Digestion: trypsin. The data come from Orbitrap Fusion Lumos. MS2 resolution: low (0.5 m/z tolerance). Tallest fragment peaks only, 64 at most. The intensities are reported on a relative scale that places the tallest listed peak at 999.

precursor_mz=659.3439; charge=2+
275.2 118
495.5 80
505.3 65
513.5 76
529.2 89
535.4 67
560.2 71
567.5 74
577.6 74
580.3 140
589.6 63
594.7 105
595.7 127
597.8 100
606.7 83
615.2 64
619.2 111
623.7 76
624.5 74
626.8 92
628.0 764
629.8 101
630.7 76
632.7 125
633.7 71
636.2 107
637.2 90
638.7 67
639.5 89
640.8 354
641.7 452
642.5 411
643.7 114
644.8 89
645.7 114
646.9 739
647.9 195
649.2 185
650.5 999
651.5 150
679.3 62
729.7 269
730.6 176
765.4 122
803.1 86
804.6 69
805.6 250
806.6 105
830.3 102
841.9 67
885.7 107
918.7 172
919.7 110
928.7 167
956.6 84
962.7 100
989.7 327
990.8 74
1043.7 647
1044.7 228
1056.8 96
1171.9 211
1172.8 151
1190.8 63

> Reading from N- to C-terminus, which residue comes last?
Lysine, K.

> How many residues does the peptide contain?
Number of residues: 12.

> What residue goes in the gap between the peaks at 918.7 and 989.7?
The distance between the peaks is 71.0, which fits the residue mass of alanine (A), 71.0.

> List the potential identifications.
1) ASGLALYHDDKK (99%)

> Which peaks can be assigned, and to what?
ion	m/z
y6	805.6
y7	918.7
y8	989.7
b6	513.5
b9	928.7
b10	1043.7
b11	1171.9
y11-H2O^2	615.2
b6-H2O or y8^2	495.5
parent-H2O^2	650.5
y6 iso1	806.6
y7 iso1	919.7
y8 iso1	990.8
b10 iso1	1044.7
b11 iso1	1172.8

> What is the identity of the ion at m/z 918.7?
You are looking at y7 at m/z 918.7, which corresponds to the last 7 residues (LYHDDKK), charge 1+.

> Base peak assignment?
m/z 650.5 is parent-H2O^2: the whole peptide after loss of water.

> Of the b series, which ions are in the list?
b6, b9, b10 and b11.